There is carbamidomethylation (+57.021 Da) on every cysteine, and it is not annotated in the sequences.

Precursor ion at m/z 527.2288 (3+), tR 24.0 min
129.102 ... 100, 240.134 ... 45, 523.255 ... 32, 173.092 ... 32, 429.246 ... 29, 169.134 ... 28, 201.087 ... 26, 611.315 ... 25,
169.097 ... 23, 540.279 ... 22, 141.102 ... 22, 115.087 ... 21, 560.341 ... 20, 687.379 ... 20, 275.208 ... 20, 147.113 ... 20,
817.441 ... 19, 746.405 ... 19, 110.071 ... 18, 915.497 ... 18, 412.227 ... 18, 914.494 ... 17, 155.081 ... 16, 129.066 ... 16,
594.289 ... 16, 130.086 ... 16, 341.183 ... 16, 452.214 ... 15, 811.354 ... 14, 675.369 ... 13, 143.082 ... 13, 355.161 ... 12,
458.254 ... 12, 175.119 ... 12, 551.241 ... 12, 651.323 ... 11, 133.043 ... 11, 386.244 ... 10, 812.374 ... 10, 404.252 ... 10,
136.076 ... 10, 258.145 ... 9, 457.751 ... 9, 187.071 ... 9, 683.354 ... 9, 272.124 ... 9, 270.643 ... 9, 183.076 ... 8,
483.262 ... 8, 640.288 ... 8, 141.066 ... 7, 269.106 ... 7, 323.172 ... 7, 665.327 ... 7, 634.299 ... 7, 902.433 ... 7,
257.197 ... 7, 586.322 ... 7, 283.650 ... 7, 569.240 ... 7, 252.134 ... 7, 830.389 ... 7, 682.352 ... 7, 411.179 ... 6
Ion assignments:
ion	m/z
Imm-H	110.071
Imm-C(cam)	133.043
Imm-Y	136.076
y1	175.119
b2	269.106
b4	411.179
y4	523.255
b6-H2O	551.241
b6	569.240
y5-NH3	634.299
b7	640.288
y5	651.323
y6	811.354
Matches:
1. HMAAASAECQNYAR (90%)
Chemical formula: C63H98N22O22S2
Matched intensity: 15%
Cleavages seen: 8 of 13
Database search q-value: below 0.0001
Neutral mass: 1578.665 Da

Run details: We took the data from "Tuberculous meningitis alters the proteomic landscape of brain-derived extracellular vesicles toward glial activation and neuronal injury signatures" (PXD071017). This one is from Oryctolagus cuniculus. Experimental condition: material: brain-derived extracellular vesicles. Protein cleavage by trypsin. Measurements were performed with Orbitrap Exploris 240 as the instrument.